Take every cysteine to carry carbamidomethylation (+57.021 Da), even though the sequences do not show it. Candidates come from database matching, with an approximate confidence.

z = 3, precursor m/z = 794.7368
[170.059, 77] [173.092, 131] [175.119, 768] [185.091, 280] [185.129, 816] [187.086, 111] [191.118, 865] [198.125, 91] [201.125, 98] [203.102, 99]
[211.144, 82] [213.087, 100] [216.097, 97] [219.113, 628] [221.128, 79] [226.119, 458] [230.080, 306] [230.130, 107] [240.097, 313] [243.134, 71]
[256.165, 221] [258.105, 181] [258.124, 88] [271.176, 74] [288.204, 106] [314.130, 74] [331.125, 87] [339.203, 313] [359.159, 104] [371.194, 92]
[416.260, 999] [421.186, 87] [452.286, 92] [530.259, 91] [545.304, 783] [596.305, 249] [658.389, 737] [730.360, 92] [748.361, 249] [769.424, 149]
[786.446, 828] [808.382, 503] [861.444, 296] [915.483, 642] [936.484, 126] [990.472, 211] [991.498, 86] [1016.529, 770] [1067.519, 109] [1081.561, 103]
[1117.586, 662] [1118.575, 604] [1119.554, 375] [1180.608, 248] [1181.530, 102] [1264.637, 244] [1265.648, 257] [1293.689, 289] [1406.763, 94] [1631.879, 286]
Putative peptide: FASQDKAIEQFTTEQLEGALR
P(correct): 99%
PTMs: none | Formula: C104H164N28O36 | Error: +1.0 ppm | Cleavages seen: 13 of 20 | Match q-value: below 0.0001 | Precursor neutral mass: 2381.189 Da | Order not fixed by the main ion series: F1-A2, S3-A7, E9-Q10, G18-A19
Fragment ions:
| m/z | ion |
|---|---|
| 175.119 | y1 |
| 185.091 | internal-TT-H2O |
| 191.118 | a2 |
| 203.102 | internal-TT |
| 216.097 | internal-SQ |
| 219.113 | b2 |
| 243.134 | internal-IE |
| 271.176 | y2-NH3 |
| 288.204 | y2 |
| 331.125 | internal-SQD |
| 359.159 | internal-TEQ |
| 371.194 | internal-IEQ |
| 416.260 | y4 |
| 545.304 | y5 |
| 658.389 | y6 |
| 730.360 | b7-H2O |
| 748.361 | b7 |
| 769.424 | y7-NH3 |
| 786.446 | y7 |
| 861.444 | b8 |
| 915.483 | y8 |
| 1016.529 | y9 |
| 1117.586 | y10 |
| 1264.637 | y11 |
| 1265.648 | y11 13C |
Probably mixed in: IAAWYM(+15.99)PQIILMKPDGTQYK [z=3] - b2 185.129, b3 256.165, y5 596.305, y7 808.382, y9 1067.519, y10 1180.608, y11 1293.689, y12 1406.763, y14 1631.879

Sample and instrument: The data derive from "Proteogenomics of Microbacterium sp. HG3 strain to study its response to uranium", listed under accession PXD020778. In terms of species, the sample is from Microbacterium sp. Experimental condition: strain: HG3. Digestion was done with trypsin. The mass spectrometer used for acquisition was Q Exactive HF.